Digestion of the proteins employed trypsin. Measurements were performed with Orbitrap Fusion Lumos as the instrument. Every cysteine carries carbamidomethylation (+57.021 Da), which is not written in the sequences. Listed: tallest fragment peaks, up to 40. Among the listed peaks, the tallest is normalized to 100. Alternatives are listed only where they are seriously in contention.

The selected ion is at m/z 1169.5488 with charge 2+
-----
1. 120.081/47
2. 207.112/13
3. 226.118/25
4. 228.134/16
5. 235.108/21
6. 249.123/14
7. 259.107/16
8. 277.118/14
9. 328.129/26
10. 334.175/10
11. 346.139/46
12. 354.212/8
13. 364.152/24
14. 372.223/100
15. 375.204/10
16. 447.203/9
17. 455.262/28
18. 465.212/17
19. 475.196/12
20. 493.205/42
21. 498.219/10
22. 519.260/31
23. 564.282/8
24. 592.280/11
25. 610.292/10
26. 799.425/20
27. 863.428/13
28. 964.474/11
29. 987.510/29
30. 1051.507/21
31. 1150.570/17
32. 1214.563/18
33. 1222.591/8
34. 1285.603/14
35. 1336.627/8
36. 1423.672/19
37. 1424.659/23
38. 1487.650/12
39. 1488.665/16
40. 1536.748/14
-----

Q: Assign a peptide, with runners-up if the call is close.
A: EFSFVQLSDAYSTGSSLM(ox)PQK
Match confidence: near certain, 99%

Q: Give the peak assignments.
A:
| m/z | ion |
|---|---|
| 372.223 | y3 |
| 519.260 | y4 |
| 863.428 | y8 |
| 964.474 | y9 |
| 1051.507 | y10 |
| 1214.563 | y11 |
| 1285.603 | y12 |
| 1487.650 | y14 |
| 277.118 | b2 |
| 364.152 | b3 |
| 610.292 | b5 |
| 354.212 | y3-H2O |
| 455.262 | y4-CH4SO |
| 799.425 | y8-CH4SO |
| 987.510 | y10-CH4SO |
| 1150.570 | y11-CH4SO |
| 1336.627 | y13-CH4SO |
| 1423.672 | y14-CH4SO |
| 1536.748 | y15-CH4SO |
| 259.107 | b2-H2O |
| 346.139 | b3-H2O |
| 493.205 | b4-H2O |
| 592.280 | b5-H2O |
| 249.123 | a2 |
| 207.112 | internal-FS-CO |
| 226.118 | internal-PQ |
| 228.134 | internal-VQ |
| 235.108 | internal-FS |
| 334.175 | internal-SFV |
| 375.204 | internal-FVQ |
| 120.081 | imm. F |
| 1488.665 | y14 isotope |